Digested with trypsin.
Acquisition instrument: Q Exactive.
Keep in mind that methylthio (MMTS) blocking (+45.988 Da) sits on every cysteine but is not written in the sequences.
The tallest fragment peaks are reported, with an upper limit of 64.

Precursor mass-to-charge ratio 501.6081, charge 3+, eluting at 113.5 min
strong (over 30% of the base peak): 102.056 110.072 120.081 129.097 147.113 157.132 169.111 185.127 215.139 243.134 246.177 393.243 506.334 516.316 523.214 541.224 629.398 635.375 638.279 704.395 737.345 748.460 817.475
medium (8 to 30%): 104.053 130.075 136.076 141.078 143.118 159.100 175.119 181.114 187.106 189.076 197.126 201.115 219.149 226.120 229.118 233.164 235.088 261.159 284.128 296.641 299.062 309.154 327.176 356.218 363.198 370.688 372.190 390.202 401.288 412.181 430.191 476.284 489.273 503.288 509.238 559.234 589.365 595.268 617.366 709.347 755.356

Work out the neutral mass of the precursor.
Using (m/z − 1.00728) × 3, the mass is 1501.802 Da.

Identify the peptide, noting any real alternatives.
EGDKEPVIELFVK
Match probability: 99%

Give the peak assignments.
102.056 → a(1)
120.081 → immonium F
147.113 → y(1)
197.126 → y(3) 2+
215.139 → int(IE-CO)
233.164 → int(LF-CO)
243.134 → int(IE)
246.177 → y(2)
261.159 → int(LF)
356.218 → int(IEL)
372.190 → int(ELF-H2O)
390.202 → int(ELF)
393.243 → y(3)
412.181 → b(4)-H2O
430.191 → b(4)
489.273 → int(ELFV)
503.288 → int(IELF)
506.334 → y(4)
541.224 → b(5)-H2O
559.234 → b(5)
617.366 → y(5)-H2O
635.375 → y(5)
638.279 → b(6)-H2O
737.345 → b(7)-H2O
748.460 → y(6)
755.356 → b(7)

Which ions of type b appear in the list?
b4, b5 and b7.